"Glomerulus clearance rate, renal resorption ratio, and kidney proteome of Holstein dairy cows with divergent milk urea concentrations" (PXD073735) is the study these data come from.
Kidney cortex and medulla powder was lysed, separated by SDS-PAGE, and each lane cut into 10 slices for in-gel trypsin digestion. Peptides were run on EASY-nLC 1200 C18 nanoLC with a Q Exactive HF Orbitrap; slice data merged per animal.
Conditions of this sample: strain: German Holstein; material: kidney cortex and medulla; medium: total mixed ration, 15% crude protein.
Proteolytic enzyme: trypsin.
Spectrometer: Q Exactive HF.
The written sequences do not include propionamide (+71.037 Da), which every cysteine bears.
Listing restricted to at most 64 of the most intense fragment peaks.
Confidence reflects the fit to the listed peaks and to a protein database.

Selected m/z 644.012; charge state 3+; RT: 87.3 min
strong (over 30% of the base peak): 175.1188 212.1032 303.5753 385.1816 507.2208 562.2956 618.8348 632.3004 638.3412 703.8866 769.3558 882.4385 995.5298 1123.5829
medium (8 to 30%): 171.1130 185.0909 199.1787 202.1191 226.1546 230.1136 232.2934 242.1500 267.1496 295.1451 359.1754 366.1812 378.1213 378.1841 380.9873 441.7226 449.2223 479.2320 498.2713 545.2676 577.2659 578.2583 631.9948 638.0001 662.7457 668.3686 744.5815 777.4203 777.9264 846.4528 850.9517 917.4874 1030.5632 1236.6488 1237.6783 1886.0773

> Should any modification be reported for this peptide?
No, nothing to report.

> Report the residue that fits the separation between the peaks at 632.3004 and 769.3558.
The separation is 137.0554, consistent with histidine (H) at residue mass 137.0589.

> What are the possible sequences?
QTFFAVIGALLHSSGPER
Conf.: high

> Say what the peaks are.
- y1, 175.1188
- y5, 545.2676
- y6, 632.3004
- y7, 769.3558
- y7^2+, 385.1816
- y8, 882.4385
- y8^2+, 441.7226
- y9, 995.5298
- y9^2+, 498.2713
- y11, 1123.5829
- y11^2+, 562.2956
- y12, 1236.6488
- y12^2+, 618.8348
- y13^2+, 668.3686
- y14^2+, 703.8866
- y15^2+, 777.4203
- y16^2+, 850.9517
- b2, 230.1136
- b2-18, 212.1032
- b3-18, 359.1754
- b4-17, 507.2208
- b5-18, 577.2659
- b5-17, 578.2583
- b8-18, 846.4528
- b9-18, 917.4874
- b10-18, 1030.5632
- a2, 202.1191
- precursor-18^3+, 638.0001
- precursor-17^3+, 638.3412
- AV internal, 171.1130
- IGA internal, 242.1500
- FF-28 internal, 267.1496
- FF internal, 295.1451
- FFA internal, 366.1812
- y15^2+ iso1, 777.9264